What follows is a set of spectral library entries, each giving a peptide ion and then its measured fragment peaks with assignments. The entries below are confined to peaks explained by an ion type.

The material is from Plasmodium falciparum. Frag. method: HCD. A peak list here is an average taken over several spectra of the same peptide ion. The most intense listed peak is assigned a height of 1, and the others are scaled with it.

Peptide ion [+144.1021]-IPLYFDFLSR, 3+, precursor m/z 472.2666
1) m=136.076 i=1.000 (imm(Y))
2) m=468.332 i=0.680 (b3)
3) m=522.305 i=0.583 (y4)
4) m=637.333 i=0.494 (y5)
5) m=258.194 i=0.346 (b1)
6) m=375.236 i=0.304 (y3)
7) m=175.120 i=0.287 (y1)
8) m=145.109 i=0.270 (cleaved tag)
9) m=262.152 i=0.225 (y2)
10) m=211.145 i=0.213 (internal PL)
11) m=263.104 i=0.200 (internal FD)
12) m=784.403 i=0.181 (y6)
13) m=235.109 i=0.179 (internal FD-CO)
14) m=183.150 i=0.141 (internal PL-CO)
15) m=631.396 i=0.140 (b4)
16) m=230.199 i=0.135 (a1)
17) m=440.337 i=0.124 (a3)
18) m=245.126 i=0.122 (y2-NH3)
19) m=603.405 i=0.097 (a4)
20) m=233.165 i=0.096 (internal FL-CO)
21) m=158.093 i=0.092 (y1-NH3)
22) m=374.210 i=0.063 (internal PLY)
23) m=358.210 i=0.055 (y3-NH3)
24) m=636.305 i=0.050 (internal PLYFD)
25) m=355.248 i=0.046 (b2)
26) m=261.162 i=0.027 (internal FL)
Estimated confidence: 99%

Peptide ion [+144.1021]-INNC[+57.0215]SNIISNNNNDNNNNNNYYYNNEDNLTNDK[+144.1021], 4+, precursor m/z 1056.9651
1) m=291.216 i=1.000 (y1)
2) m=847.387 i=0.925 (b6)
3) m=136.076 i=0.749 (imm(Y))
4) m=960.471 i=0.710 (b7)
5) m=621.334 i=0.555 (y4)
6) m=520.285 i=0.332 (y3)
7) m=229.094 i=0.320 (internal NN)
8) m=145.108 i=0.299 (cleaved tag)
9) m=228.135 i=0.257 (internal NI)
10) m=406.243 i=0.219 (y2)
11) m=1073.555 i=0.217 (b8)
12) m=963.487 i=0.208 (y7)
13) m=646.312 i=0.205 (b4)
14) m=486.280 i=0.204 (b3)
15) m=733.344 i=0.184 (b5)
16) m=829.383 i=0.168 (b6-H2O)
17) m=848.465 i=0.158 (y6)
18) m=230.078 i=0.135 (internal ND)
19) m=200.139 i=0.128 (internal NI-CO)
20) m=932.480 i=0.123 (a7)
21) m=1092.527 i=0.122 (y8)
22) m=244.093 i=0.116 (internal NE)
23) m=184.072 i=0.115 (internal SN-H2O)
24) m=202.083 i=0.112 (internal SN)
25) m=278.114 i=0.109 (internal NY)
26) m=1206.576 i=0.080 (y9)
27) m=819.390 i=0.078 (a6)
28) m=1321.615 i=0.075 (y10 isotope)
29) m=201.098 i=0.075 (internal NN-CO)
30) m=216.098 i=0.072 (internal TN)
31) m=1320.617 i=0.070 (y10)
32) m=258.194 i=0.069 (b1)
33) m=226.082 i=0.068 (internal NE-H2O)
Estimated confidence: 99%